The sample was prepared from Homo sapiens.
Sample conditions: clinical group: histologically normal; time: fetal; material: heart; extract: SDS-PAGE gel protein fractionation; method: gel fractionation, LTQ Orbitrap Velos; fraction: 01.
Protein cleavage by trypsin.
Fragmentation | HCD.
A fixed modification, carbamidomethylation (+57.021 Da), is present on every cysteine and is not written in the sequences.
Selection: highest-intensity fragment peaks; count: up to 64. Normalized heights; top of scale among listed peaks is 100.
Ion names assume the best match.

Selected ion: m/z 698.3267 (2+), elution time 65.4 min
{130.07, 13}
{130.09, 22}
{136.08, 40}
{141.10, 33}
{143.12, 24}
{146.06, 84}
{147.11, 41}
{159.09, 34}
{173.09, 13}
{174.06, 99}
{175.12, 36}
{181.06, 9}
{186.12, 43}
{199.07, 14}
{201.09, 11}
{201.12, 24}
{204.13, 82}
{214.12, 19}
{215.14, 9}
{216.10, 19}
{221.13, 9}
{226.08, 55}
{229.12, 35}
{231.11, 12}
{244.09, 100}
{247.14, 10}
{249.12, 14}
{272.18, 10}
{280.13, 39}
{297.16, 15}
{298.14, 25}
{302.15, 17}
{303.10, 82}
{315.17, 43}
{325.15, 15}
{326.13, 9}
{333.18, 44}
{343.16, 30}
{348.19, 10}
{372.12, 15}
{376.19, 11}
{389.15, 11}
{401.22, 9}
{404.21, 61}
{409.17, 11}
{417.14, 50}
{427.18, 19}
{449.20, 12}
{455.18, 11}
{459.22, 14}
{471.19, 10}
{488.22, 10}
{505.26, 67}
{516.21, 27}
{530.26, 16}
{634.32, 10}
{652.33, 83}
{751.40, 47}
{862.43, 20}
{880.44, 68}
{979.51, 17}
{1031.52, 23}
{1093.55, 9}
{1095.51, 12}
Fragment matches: 130.09 y1-NH3; 146.06 a1; 147.11 y1; 173.09 int(TA); 174.06 b1; 186.12 y2-H2O; 201.09 int(AE); 201.12 int(VE-CO); 204.13 y2; 214.12 int(NV); 216.10 int(EN-CO); 221.13 int(FT-CO); 226.08 int(EN-H2O); 229.12 int(VE); 231.11 int(FT-H2O); 244.09 int(EN); 247.14 int(VF); 249.12 int(FT); 303.10 b2; 315.17 y3-H2O; 325.15 int(ENV-H2O); 333.18 y3; 343.16 int(ENV); 348.19 int(VFT); 376.19 int(EVF); 389.15 a3; 404.21 y4; 417.14 b3; 449.20 int(FTAE); 488.22 a4; 505.26 y5; 516.21 b4; 634.32 y6-H2O; 652.33 y6; 751.40 y7; 862.43 y8-H2O; 880.44 y8; 979.51 y9; 1093.55 y10
Top candidate: (ac)-MENVEVFTAEGK
Estimated confidence: confident
Modified residues: acetylation on the N-terminus; Monoisotopic mass: 1394.6388 Da; Precursor error: +0.0 ppm; Share of listed intensity explained: 75%; Bond coverage: 11 of 11; From protein: Histone-lysine N-methyltransferase SMYD1 (SMYD1, Q8NB12)